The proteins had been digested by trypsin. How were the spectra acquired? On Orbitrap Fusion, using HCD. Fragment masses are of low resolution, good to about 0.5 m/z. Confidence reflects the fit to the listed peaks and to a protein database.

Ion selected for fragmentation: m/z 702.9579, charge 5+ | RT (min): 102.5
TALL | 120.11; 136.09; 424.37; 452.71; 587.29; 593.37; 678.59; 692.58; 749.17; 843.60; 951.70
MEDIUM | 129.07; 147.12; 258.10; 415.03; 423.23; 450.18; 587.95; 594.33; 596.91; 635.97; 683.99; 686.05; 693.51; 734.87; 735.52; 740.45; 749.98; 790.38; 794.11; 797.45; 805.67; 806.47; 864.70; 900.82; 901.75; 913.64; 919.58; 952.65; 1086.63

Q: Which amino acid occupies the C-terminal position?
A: K = lysine.

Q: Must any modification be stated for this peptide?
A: Modifications to report: none.

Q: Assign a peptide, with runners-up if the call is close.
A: YGNDKPDLRNPLIITDVSEHFTTSGFGLFEK - 0.99

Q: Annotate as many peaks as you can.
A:
m/z 692.58: b12++
m/z 749.17: b13++
m/z 452.71: b8++
m/z 120.11: Imm-F
m/z 951.70: y17++
m/z 587.29: b10++
m/z 136.09: Imm-Y
m/z 593.37: y5+
m/z 843.60: y15++
m/z 423.23: y3+
m/z 805.67: b14++
m/z 740.45: y6+
m/z 794.11: y14++
m/z 635.97: b11++
m/z 450.18: b4+
m/z 686.05: y12++
m/z 129.07: y1-H2O+
m/z 797.45: y7+
m/z 900.82: y16++
m/z 1086.63: y10+
m/z 913.64: b16++
m/z 258.10: y2-H2O+
m/z 147.12: y1+
m/z 790.38: b7+

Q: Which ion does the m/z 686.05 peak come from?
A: The ion at m/z 686.05 is y12++, corresponding to the last 12 residues (HFTTSGFGLFEK), charge 2+.

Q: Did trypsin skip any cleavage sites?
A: Yes, 1: after R9.

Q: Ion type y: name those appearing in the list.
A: y1, y3, y5, y6, y7, y10, y12, y14, y15, y16 and y17.

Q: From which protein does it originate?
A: Aspartate--tRNA(Asp/Asn) ligase (aspS, A0ABU5LL13, Sphingomonas sanguinis), residues 288 to 318.